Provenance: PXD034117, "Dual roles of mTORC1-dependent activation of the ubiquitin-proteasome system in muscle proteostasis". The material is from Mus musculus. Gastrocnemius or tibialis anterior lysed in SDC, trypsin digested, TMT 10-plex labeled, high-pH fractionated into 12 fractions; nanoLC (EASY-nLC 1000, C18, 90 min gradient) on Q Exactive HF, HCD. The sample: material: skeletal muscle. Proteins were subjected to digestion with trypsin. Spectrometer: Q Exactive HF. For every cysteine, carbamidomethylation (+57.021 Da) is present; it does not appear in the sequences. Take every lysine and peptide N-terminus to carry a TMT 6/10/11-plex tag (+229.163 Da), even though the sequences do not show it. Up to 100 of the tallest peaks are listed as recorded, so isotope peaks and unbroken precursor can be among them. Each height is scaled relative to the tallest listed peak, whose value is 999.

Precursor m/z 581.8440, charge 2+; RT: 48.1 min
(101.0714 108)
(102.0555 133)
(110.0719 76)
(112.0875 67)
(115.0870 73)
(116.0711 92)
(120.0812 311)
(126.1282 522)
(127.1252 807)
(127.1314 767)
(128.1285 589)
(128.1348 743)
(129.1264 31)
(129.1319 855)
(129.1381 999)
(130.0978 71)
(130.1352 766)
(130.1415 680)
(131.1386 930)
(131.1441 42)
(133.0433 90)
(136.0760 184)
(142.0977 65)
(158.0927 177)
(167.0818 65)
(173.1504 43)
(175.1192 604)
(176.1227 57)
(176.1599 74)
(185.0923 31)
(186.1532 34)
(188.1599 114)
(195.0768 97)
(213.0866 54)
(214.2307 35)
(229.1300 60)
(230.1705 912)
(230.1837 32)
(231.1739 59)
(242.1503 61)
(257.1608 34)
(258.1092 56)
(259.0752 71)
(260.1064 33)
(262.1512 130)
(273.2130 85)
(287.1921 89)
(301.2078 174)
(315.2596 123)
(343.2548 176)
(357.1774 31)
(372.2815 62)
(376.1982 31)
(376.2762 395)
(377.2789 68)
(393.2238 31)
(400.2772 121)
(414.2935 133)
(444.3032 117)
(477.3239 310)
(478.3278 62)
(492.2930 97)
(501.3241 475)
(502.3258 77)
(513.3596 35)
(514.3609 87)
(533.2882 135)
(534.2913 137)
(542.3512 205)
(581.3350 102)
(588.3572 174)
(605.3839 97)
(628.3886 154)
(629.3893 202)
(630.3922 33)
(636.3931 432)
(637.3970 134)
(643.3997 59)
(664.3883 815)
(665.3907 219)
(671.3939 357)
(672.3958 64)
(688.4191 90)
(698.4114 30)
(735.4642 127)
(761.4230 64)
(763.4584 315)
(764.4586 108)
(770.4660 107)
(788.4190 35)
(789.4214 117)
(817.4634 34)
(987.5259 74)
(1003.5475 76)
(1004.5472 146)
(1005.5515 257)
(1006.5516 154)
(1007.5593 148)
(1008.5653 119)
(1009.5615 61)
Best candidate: AIQEVFAR
Estimated probability: 0.99
Next best: none in contention
Modified residues: only the fixed ones
Molecular formula: C50[13C]4H88N13[15N]O14
Error: +2.2 ppm
Explained intensity: 58%
Bonds covered: 6 of 7
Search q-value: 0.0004
Organism: Mus musculus
Order taken from the database: F6-A7
Fragment assignments: 101.07 (imm Q); 102.06 (imm E); 112.09 (imm R-NH3); 120.08 (imm F); 126.13 (reporter); 127.13 (reporter); 127.13 (reporter); 128.13 (reporter); 128.13 (reporter); 129.13 (reporter); 129.13 (reporter); 129.14 (reporter); 130.14 (reporter); 130.14 (reporter); 131.14 (reporter); 131.14 (reporter); 158.09 (y1-NH3); 175.12 (y1); 176.12 (y1 13C); 229.13 (y2-NH3); 230.17 (cleaved tag); 231.17 (cleaved tag 13C); 273.21 (a1); 301.21 (b1); 357.18 (internal QEV); 376.20 (y3-NH3); 393.22 (y3); 414.29 (b2); 492.29 (y4); 514.36 (a3); 542.35 (b3); 643.40 (a4); 671.39 (b4); 672.40 (b4 13C); 770.47 (b5)
Apparently also in the isolation window: GIIDCVVR [z=2] - 400.28 (b2); 513.36 (b3); 533.29 (y4); 628.39 (b4); 788.42 (b5)